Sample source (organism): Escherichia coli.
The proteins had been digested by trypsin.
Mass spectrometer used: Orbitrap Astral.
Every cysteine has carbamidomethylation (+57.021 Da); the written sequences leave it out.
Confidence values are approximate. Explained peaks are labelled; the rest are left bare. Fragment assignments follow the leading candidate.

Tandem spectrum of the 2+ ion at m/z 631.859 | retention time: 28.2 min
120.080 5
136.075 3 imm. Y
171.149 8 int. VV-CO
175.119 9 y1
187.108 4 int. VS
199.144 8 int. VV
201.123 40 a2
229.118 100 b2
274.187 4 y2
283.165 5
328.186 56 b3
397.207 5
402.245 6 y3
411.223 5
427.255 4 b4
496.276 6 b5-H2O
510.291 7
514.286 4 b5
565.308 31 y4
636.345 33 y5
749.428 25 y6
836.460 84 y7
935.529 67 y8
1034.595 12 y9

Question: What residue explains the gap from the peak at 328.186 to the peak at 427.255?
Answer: Gap: 99.069 | Match: valine (V) | Residue mass: 99.068

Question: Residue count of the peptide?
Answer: Residues: 11.

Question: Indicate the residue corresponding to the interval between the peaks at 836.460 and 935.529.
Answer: The step is 99.069; valine (V) has residue mass 99.068 and matches it.

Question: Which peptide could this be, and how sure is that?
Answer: DLVVSLAYQVR
Estimated confidence: very high, 99%

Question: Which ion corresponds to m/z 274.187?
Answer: Ion y2 is the peak at m/z 274.187: the last 2 residues (VR), charge 1+.

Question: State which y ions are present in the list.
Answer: y1, y2, y3, y4, y5, y6, y7, y8 and y9.

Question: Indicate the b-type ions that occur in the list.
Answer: b2, b3, b4 and b5.

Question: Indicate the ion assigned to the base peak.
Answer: m/z 229.118 is identified as b2, representing the first 2 residues (DL), charge 1+.